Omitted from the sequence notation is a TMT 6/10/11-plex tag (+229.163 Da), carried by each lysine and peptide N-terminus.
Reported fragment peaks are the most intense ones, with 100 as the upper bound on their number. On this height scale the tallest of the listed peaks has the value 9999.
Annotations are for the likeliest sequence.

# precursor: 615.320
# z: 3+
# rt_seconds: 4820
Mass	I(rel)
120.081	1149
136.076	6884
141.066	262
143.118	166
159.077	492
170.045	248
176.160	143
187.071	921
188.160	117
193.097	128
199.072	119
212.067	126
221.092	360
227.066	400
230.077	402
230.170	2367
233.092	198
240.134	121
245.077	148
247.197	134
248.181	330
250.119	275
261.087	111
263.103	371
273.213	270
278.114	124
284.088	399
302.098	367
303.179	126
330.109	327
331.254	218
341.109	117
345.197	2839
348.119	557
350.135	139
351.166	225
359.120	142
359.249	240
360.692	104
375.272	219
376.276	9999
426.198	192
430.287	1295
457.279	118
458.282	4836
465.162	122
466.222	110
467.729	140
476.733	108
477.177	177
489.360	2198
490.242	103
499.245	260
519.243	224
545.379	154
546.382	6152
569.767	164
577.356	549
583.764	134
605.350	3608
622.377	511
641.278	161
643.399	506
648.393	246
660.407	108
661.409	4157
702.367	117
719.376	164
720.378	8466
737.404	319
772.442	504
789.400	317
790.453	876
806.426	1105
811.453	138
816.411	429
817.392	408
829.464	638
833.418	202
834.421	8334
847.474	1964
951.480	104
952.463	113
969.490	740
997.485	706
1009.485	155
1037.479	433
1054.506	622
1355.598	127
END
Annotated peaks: 376.276 [y1 +K], 489.360 [y2 +L], 546.382 [y3 +G], 661.409 [y4 +D], 790.453 [y5 +E], 847.474 [y6 +G], 345.197 [b1 +D], 458.282 [b2 +I], 605.350 [b3 +F], 720.378 [b4 +D], 834.421 [b5 +N], 997.485 [b6 +Y], 1054.506 [b7 +G], 1355.598 [b10 +EDG], 359.249 [y1-17], 643.399 [y4-18], 772.442 [y5-18], 829.464 [y6-18], 702.367 [b4-18], 816.411 [b5-18], 817.392 [b5-17], 1037.479 [b7-17], 430.287 [a2], 577.356 [a3], 806.426 [a5], 969.490 [a6], 159.077 [internal GE-28], 187.071 [internal GE], 193.097 [internal YG-28], 221.092 [internal YG], 227.066 [internal ED-18], 230.077 [internal DN], 245.077 [internal ED], 250.119 [internal NY-28], 263.103 [internal FD], 278.114 [internal NY], 284.088 [internal GED-18], 302.098 [internal GED], 350.135 [internal YGE], 359.120 [internal GEDG], 465.162 [internal YGED], 120.081 [imm. F], 136.076 [imm. Y], 230.170 [intact tag]
Ranked matches:
1. DIFDNYGEDGLK [very strong, 99%]
Formula: C77[13C]8H128N16[15N]2O27
Calculated monoisotopic mass: 1842.9405 Da
Matched intensity: 90%
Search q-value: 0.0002
Organism: Drosophila melanogaster
Observed mass: 1842.938 Da
Order not shown by the fragments: none

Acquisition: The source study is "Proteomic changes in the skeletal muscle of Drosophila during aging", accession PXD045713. Biological source: Drosophila melanogaster. Sample details: run type: fraction series; strain: w1118; material: thorax (skeletal muscle), male; mixed conditions: age 1 week and 8 weeks; fraction: 9. The digest was prepared with trypsin. Note that the data were acquired on Orbitrap Fusion with HCD fragmentation.